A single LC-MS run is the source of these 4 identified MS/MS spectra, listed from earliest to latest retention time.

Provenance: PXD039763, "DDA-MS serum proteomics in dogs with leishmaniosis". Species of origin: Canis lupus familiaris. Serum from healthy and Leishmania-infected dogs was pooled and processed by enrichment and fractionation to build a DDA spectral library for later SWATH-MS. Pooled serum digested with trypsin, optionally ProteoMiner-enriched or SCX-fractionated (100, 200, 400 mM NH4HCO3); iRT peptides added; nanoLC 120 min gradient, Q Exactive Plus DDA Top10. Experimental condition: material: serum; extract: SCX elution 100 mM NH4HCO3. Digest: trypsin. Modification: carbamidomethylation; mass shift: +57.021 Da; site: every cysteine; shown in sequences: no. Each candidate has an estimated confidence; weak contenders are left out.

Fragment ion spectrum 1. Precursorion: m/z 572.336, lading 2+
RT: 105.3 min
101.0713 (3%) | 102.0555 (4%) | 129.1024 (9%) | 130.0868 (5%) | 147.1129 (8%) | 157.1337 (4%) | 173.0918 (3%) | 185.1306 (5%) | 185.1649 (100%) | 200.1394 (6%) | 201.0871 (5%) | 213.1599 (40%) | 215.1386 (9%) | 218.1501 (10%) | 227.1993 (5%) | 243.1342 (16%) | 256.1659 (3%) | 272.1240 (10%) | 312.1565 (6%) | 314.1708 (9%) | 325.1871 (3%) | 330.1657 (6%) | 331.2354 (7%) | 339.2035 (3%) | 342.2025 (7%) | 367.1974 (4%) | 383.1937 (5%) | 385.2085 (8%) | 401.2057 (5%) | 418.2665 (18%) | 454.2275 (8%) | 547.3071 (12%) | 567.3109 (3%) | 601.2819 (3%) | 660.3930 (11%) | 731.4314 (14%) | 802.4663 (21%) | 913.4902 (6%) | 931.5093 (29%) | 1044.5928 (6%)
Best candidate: VLEAALESLAK
Match confidence: 99%
Could also be: n/a
Assigned peaks: a2 185.1649, b2 213.1599, y9 931.5093, y8 802.4663, y4 418.2665, int. LE 243.1342, y7 731.4314, y5 547.3071, y6 660.3930, int. EAA 272.1240, y2 218.1501, int. LE-CO 215.1386, y1-H2O 129.1024, int. LEA 314.1708, y1 147.1129, int. LEAA 385.2085, y3 331.2354, b3 342.2025, y2-H2O 200.1394, y10 1044.5928, int. LES-H2O 312.1565, int. LES 330.1657, int. AL 185.1306, int. EA 201.0871, int. ALES 401.2057, y1-NH3 130.0868, immonium E 102.0555, int. AL-CO 157.1337, int. EA-CO 173.0918, int. AAL 256.1659

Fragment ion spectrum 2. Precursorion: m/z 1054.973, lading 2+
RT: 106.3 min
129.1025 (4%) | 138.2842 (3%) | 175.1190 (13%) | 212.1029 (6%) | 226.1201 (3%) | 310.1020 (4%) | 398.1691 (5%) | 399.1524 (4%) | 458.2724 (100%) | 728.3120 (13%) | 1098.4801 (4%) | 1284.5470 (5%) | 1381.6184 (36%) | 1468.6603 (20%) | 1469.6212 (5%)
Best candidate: NPDADKSPWCYTTDPSVR
Match confidence: 90%
Could also be: n/a
Assigned peaks: y4 458.2724, y11 1381.6184, y12 1468.6603, y1 175.1190, b7 728.3120, b2 212.1029, b4 398.1691, y10 1284.5470, y9 1098.4801, b3-NH3 310.1020, int. PDAD 399.1524

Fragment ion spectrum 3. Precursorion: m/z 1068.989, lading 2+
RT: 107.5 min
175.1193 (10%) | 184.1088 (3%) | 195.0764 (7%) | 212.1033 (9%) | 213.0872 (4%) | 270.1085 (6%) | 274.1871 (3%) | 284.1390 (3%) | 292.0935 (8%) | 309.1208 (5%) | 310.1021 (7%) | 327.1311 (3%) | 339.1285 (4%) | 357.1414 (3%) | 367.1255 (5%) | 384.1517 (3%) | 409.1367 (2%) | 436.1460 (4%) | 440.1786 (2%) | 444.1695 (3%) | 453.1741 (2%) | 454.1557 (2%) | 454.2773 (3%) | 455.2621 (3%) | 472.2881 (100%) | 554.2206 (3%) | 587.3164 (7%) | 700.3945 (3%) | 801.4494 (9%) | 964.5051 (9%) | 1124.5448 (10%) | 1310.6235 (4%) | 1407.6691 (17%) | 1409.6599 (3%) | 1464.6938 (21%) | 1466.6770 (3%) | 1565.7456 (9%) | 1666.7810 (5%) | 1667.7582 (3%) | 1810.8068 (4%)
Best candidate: NPDGSTTGPWCYTIDPTVR
Match confidence: 99%
Could also be: n/a
Assigned peaks: y4 472.2881, y12 1464.6938, y11 1407.6691, y9 1124.5448, y1 175.1193, y7 801.4494, b2 212.1033, y8 964.5051, y13 1565.7456, b2-NH3 195.0764, y5 587.3164, b3-NH3 310.1021, int. PDG 270.1085, b4-NH3 367.1255, y14 1666.7810, b3-H2O 309.1208, int. PD 213.0872, y10 1310.6235, int. PW 284.1390, b4 384.1517, y4-NH3 455.2621, b6-H2O 554.2206, b3 327.1311, a2 184.1088, y6 700.3945, int. PDGS 357.1414, int. PWC 444.1695, y4-H2O 454.2773, y2 274.1871, b5-H2O 453.1741, b5-NH3 454.1557

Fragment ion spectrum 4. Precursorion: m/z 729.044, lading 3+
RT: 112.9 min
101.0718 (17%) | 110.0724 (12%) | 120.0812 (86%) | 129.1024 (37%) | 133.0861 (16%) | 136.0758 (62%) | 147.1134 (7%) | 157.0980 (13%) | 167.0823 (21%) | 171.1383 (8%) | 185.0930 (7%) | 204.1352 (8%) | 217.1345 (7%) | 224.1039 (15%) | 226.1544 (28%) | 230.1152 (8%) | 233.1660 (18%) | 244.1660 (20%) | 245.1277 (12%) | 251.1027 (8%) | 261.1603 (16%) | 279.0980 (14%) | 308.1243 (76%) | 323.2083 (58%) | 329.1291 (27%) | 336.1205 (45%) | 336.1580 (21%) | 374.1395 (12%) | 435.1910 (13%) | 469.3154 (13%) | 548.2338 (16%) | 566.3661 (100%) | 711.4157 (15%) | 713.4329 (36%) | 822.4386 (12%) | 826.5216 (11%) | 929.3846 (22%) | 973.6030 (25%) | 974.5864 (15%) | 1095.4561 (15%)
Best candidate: CPAPEM[+15.9949]LGGPSVFIFPPKPK
Match confidence: 90%
Could also be: n/a
Assigned peaks: y5 566.3661, immonium F 120.0812, int. PPK 323.2083, y1-H2O 129.1024, y6 713.4329, y2-H2O 226.1544, b3 329.1291, b9 929.3846, y2 244.1660, b11-H2O 1095.4561, y4 469.3154, int. PEM[+15.9949] 374.1395, y7 826.5216, y1 147.1134